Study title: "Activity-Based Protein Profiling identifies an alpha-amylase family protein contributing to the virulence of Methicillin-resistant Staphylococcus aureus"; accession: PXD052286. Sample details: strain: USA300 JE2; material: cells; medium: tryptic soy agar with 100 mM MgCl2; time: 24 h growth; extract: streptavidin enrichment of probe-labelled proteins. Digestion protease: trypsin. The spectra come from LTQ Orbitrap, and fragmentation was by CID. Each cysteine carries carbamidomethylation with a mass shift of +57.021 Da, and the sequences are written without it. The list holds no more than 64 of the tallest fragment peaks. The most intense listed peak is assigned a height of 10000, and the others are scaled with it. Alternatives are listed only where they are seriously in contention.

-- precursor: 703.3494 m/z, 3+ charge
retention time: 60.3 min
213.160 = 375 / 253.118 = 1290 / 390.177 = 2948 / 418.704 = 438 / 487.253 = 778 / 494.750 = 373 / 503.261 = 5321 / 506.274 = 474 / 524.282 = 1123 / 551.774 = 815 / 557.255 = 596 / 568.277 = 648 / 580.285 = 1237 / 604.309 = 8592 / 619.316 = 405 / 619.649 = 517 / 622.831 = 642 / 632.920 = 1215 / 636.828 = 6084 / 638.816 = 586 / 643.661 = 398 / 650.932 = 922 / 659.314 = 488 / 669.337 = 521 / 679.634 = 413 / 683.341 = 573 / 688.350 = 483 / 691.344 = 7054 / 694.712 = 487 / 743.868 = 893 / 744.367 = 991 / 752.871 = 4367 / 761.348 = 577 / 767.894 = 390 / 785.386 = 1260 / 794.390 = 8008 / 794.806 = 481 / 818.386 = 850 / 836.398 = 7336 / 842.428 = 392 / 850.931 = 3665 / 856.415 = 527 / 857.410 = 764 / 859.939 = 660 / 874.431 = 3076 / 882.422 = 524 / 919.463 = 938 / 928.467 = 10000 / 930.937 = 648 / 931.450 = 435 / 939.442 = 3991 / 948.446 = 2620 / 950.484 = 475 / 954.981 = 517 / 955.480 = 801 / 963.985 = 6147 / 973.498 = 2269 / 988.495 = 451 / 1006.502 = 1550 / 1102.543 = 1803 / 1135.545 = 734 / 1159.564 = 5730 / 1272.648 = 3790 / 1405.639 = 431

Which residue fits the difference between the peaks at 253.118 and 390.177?
The gap comes to 137.059. The residue that fits is histidine (H), residue mass 137.059.

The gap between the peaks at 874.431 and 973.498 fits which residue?
Gap of 99.067 observed, consistent with residue mass 99.068 for valine (V).

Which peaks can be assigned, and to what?
b_2 = 213.160; y_2 = 253.118; y_3 = 390.177; y_7^2 = 418.704; y_9-18^2 = 494.750; y_4 = 503.261; b_5 = 557.255; y_10^2 = 568.277; y_5 = 604.309; b_7 = 761.348; y_7-18 = 818.386; y_7 = 836.398; b_8-18 = 856.415; b_8-17 = 857.410; b_8 = 874.431; y_16-18^2 = 882.422; b_17-18^2 = 919.463; b_17^2 = 928.467; y_17-18^2 = 939.442; y_17^2 = 948.446; b_18-18^2 = 954.981; b_9-18 = 955.480; b_18^2 = 963.985; b_9 = 973.498; y_9-18 = 988.495; y_9 = 1006.502; b_10 = 1102.543; y_10 = 1135.545; b_11 = 1159.564; b_12 = 1272.648

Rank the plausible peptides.
#1 VLNDDFGLVEGLMTTIHAY: very high

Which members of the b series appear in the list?
b2, b5, b7, b8, b9, b10, b11, b12, b17 and b18.

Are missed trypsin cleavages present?
None were missed.

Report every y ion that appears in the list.
y2, y3, y4, y5, y7, y9, y10 and y17.